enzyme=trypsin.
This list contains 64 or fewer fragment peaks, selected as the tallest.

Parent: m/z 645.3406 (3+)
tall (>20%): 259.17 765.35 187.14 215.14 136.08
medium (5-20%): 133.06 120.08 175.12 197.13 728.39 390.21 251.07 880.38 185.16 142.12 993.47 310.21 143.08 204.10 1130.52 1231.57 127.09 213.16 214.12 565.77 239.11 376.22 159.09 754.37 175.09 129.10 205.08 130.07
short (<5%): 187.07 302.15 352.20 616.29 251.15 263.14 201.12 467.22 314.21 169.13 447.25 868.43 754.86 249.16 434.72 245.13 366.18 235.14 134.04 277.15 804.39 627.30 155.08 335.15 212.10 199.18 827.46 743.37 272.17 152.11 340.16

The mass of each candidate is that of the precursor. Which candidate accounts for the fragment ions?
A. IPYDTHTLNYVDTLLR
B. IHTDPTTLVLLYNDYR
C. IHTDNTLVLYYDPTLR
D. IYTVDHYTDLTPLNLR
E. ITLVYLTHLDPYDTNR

Candidate E. Matches among the b and y ions: 1 for A, 4 for B, 4 for C, 3 for D and 10 for E.

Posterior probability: 99%
Peak assignments: 175.12 y1; 390.21 y3; 765.35 y6; 880.38 y7; 993.47 y8; 1130.52 y9; 565.77 y9++; 1231.57 y10; 616.29 y10++; 215.14 b2; 197.13 b2-H2O; 310.21 b3-H2O; 187.14 a2; 314.21 internal-TLV; 352.20 internal-LTH; 366.18 internal-HLD; 376.22 internal-LVY; 467.22 internal-THLD; 136.08 immonium Y